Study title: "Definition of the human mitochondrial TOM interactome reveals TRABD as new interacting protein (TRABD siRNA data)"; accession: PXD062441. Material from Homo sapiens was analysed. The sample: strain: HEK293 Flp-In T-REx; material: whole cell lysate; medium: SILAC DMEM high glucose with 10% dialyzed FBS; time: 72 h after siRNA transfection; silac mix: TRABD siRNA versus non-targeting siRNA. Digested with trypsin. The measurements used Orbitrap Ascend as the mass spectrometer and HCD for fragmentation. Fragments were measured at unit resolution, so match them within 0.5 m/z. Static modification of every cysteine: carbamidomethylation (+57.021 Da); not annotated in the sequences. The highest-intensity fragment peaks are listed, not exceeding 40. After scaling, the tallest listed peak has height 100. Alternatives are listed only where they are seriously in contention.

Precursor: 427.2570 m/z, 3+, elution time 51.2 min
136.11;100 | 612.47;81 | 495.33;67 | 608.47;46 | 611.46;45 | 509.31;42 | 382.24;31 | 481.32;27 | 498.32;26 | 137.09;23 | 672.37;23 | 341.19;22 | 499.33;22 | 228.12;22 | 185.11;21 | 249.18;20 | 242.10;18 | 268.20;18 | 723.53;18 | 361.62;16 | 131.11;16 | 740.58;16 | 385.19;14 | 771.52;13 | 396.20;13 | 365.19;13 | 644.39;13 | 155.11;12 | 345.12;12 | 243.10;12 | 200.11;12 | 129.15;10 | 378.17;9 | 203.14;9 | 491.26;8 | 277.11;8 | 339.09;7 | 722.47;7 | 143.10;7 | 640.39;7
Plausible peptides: {"K[+8.0142]SDGIYIINLK[+8.0142]": "firm, 99%"}
Modified residues: a heavy SILAC label on K1 and a heavy SILAC label on K11; Monoisotopic mass: 1278.7518 Da; Error: -2.1 ppm; Intensity explained: 43%; Cleavages seen: 8 of 10; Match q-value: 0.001; Residues whose order the peaks leave open: K1-D3
Assignments: 155.11 -> y1, 268.20 -> y2, 382.24 -> y3, 495.33 -> y4, 608.47 -> y5, 771.52 -> y6, 339.09 -> b3, 396.20 -> b4, 509.31 -> b5, 672.37 -> b6, 378.17 -> b4-H2O, 491.26 -> b5-H2O, 136.11 -> imm. Y